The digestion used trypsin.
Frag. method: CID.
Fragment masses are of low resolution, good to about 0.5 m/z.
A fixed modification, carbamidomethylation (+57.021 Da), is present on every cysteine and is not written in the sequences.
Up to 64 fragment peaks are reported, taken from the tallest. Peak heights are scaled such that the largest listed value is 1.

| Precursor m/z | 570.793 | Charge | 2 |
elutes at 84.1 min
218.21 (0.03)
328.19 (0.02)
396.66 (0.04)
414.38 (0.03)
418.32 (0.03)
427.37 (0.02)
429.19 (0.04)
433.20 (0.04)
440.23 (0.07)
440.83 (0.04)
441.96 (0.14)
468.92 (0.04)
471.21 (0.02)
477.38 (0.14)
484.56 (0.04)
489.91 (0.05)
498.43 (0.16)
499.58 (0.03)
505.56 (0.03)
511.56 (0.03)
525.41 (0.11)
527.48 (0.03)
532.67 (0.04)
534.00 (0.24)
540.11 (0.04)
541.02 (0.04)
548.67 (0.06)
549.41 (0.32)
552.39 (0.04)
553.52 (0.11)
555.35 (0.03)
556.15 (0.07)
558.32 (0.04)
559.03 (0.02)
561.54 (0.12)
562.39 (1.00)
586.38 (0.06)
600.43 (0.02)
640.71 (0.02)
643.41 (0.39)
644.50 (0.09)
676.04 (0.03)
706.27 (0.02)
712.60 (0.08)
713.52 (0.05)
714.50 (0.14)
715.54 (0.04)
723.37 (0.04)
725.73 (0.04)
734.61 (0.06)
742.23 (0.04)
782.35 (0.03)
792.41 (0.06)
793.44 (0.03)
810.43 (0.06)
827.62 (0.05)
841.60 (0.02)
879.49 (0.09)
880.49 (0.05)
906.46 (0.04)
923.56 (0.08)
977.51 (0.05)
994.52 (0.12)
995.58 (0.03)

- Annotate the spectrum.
  218.21 (y2+ +AK); 418.32 (y4+ +SL); 712.60 (y6+ +FF); 827.62 (y7+ +D); 429.19 (b3+ +[Carbamyl]-RND); 723.37 (b5+ +FF); 923.56 (b7+ +SL); 994.52 (b8+ +A); 558.32 (b4-H2O+); 792.41 (b6-H2O+); 906.46 (b7-NH3+); 977.51 (b8-NH3+); 995.58 (b8+ isotope)

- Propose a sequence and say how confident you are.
  [Carbamyl]-RNDFFSLAK (0.85)

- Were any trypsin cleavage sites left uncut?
  missed=1; after R1.